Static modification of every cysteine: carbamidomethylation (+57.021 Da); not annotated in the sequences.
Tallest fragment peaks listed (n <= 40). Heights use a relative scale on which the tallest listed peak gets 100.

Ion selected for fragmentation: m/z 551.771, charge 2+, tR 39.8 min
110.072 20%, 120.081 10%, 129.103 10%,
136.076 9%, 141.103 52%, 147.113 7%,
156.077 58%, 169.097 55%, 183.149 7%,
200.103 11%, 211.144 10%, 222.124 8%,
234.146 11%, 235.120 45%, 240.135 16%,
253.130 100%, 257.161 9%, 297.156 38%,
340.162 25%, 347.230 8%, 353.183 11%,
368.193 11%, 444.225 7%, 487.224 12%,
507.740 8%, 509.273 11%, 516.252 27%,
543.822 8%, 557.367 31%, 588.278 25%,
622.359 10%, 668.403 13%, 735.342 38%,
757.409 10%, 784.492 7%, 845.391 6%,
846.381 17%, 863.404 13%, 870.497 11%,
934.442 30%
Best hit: APAQFTFSPH [99%]
Calculated monoisotopic mass: 1101.5243 Da
Share of listed intensity explained: 76%
Matched peaks:
110.072 immonium H
120.081 immonium F
141.103 a2
156.077 y1
169.097 b2
200.103 int AQ
222.124 b3-H2O
235.120 y2-H2O
240.135 b3
253.130 y2
297.156 int PAQ
340.162 y3
368.193 b4
444.225 int PAQF
507.740 y9-NH3²⁺
516.252 y9²⁺
588.278 y5
735.342 y6
845.391 y7-H2O
846.381 y7-NH3
863.404 y7
934.442 y8

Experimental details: The origin of the sample is Homo sapiens. These are HCD spectra.